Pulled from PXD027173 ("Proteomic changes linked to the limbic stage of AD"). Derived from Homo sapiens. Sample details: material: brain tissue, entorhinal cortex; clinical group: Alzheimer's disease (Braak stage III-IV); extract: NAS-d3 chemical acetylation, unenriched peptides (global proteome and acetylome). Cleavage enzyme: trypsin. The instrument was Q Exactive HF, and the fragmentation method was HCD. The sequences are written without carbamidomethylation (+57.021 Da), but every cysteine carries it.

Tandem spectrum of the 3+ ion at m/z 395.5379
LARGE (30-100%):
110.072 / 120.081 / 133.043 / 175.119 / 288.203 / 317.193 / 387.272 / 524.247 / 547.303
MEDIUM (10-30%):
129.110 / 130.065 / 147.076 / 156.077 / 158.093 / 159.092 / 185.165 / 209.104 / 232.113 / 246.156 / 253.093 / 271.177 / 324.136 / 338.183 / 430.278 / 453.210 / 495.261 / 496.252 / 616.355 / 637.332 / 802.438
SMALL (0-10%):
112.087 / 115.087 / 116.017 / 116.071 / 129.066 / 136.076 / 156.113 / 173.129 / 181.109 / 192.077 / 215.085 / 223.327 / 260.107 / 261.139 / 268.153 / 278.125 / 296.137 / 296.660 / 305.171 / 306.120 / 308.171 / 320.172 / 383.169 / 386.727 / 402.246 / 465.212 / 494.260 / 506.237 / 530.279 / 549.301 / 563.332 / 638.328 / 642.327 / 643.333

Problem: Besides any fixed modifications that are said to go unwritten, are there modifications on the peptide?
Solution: Modifications to report: none.

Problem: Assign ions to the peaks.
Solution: [(175.119, "y1 +R"), (246.156, "y2 +A"), (317.193, "y3 +A"), (430.278, "y4 +L"), (616.355, "y5 +W"), (802.438, "y6 +W"), (383.169, "b4"), (158.093, "y1-NH3"), (147.076, "a2"), (278.125, "internal SAH-H2O"), (296.137, "internal SAH"), (110.072, "imm H"), (112.087, "imm R-NH3"), (159.092, "imm W")]

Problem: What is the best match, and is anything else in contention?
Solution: SSAHWWLAAR (secure, 99%)

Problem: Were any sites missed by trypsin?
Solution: There are none.

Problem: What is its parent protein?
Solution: NCK-interacting protein with SH3 domain (NCKIPSD, Q9NZQ3), residues 30 to 39.